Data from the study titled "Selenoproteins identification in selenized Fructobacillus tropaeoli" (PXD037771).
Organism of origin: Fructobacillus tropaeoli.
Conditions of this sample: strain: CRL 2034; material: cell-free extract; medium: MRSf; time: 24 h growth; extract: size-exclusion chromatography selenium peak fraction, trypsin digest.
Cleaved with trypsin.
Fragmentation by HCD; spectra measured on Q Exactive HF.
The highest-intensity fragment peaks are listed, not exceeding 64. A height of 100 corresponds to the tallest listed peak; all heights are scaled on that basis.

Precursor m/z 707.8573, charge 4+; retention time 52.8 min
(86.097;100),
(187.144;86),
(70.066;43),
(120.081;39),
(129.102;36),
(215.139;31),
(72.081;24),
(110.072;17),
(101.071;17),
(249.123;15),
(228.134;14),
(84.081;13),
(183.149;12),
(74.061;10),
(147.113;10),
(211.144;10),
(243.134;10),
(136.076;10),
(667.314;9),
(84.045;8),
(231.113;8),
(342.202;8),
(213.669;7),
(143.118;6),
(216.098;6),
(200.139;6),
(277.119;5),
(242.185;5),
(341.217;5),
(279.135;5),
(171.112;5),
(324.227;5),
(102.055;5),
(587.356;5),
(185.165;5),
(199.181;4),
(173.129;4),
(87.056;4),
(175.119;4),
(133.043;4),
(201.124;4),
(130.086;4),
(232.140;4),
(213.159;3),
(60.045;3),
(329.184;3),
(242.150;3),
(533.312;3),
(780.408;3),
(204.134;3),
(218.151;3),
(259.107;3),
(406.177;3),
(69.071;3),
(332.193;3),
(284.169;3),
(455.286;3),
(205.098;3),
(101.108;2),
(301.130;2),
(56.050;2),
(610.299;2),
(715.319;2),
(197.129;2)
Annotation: 72.081: imm(V); 74.061: a1; 84.045: imm(E-H2O); 86.097: imm(L/I); 87.056: imm(N); 101.071: imm(Q); 102.055: imm(E); 110.072: imm(H); 136.076: imm(Y); 143.118: int. GL-CO; 171.112: int. GL; 175.119: y1; 185.165: int. VI-CO; 187.144: a2; 197.129: b2-H2O; 200.139: int. LN-CO; 213.159: int. VI; 215.139: b2; 216.098: int. GGT; 228.134: int. LN; 232.140: y2; 243.134: int. LE; 301.130: int. YH; 341.217: int. LLN; 610.299: y6; 667.314: y7; 780.408: y8
Putative IDs: {"TLLNIYHDQTGLEAHDQVIGGGTYGR": "60%", "none of these": "40%"}